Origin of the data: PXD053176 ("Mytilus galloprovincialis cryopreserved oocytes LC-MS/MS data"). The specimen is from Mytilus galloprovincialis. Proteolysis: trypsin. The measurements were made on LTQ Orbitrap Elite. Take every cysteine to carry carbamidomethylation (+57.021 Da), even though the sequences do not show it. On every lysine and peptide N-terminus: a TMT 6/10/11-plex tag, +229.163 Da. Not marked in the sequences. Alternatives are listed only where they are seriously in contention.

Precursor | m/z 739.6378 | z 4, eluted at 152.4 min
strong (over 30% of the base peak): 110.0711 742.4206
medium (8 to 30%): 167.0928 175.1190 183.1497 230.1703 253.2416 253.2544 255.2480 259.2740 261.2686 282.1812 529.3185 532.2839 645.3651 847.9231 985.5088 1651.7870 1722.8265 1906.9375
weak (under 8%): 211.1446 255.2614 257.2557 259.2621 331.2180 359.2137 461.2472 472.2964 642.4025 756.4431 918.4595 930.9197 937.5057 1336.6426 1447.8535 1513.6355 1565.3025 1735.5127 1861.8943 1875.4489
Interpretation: ELGLNNDITNMAGGAIALGHPLAASGAR + a sodium ion in place of a proton (+21.982 Da) (site open)
Probability: 40%
Lower-ranked matches: something unlisted, 60%
Measured neutral mass: 2954.522 Da
Assigned peaks:
110.07	imm(H)
175.12	y1
183.15	int. PL-CO
211.14	int. PL
230.17	whole tag
282.18	int. PLA
331.22	a1
359.21	b1
461.25	y5
472.30	b2
529.32	b3
532.28	y6
642.40	b4
645.37	y7
742.42	y8
756.44	b5
1651.79	b14
1722.83	b15
1906.94	b17